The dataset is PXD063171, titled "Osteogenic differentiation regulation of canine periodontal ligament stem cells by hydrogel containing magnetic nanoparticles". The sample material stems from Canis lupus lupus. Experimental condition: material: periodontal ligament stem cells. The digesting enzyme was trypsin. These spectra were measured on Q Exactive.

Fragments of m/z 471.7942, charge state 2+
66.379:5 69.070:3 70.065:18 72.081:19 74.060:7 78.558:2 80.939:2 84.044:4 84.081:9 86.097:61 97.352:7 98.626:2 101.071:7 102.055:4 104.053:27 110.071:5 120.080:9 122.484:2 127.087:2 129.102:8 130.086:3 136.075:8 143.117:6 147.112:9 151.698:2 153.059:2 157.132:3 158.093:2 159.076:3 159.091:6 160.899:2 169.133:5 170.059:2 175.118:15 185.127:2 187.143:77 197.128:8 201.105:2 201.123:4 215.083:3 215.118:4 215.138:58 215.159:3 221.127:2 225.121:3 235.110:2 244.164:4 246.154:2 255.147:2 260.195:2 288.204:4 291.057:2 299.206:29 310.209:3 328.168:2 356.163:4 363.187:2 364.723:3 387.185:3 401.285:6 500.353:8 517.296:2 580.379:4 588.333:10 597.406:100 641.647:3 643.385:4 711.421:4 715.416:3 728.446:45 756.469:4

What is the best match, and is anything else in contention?
TLMPVLLR
Confidence: 99%
Runners-up: none in contention

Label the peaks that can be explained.
y5 597.41, a2 187.14, Imm-L/I 86.10, b2 215.14, y6 728.45, y5(2+) 299.21, Imm-M 104.05, Imm-V 72.08, Imm-P 70.07, y1 175.12, b2-H2O 197.13, y4 500.35, a1 74.06, y3 401.29, y2 288.20, y5-NH3 580.38, y6-NH3 711.42, PVL internal 310.21, y6(2+) 364.72, b3-H2O 328.17, y1-NH3 158.09